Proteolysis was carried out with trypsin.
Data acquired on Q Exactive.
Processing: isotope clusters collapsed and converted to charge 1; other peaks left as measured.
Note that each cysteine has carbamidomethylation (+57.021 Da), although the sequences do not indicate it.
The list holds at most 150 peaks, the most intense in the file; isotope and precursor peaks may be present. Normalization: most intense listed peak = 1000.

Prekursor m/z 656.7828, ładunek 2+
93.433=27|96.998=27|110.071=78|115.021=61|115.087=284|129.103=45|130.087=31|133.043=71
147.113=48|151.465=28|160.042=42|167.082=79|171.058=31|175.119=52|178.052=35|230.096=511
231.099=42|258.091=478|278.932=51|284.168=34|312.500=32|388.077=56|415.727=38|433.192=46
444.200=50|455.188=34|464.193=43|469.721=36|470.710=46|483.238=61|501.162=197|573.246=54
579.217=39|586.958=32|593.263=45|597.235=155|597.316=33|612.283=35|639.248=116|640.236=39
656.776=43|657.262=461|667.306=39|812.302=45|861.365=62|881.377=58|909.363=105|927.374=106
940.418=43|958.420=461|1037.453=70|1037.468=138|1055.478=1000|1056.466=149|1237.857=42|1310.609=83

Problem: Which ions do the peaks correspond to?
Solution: 110.071 -> Imm-H, 129.103 -> y1-H2O, 130.087 -> y1-NH3, 133.043 -> Imm-C(cam), 147.113 -> y1, 230.096 -> a2, 231.099 -> a2 iso1, 258.091 -> b2, 284.168 -> y2, 444.200 -> y3, 470.710 -> y7-H2O 2+, 483.238 -> int. PPCK, 573.246 -> y4, 612.283 -> int. PPCKE, 861.365 -> y6, 940.418 -> y7-H2O, 958.420 -> y7, 1037.468 -> y8-H2O, 1055.478 -> y8

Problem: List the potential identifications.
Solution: PCPPCKECHK [very strong, 99%]

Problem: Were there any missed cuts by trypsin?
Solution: Yes: after K6 (1 in all).

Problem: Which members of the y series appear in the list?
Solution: y1, y2, y3, y4, y6, y7 and y8.

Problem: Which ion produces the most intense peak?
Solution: m/z 1055.478 corresponds to y8, i.e. the last 8 residues (PPCKECHK), charge 1+.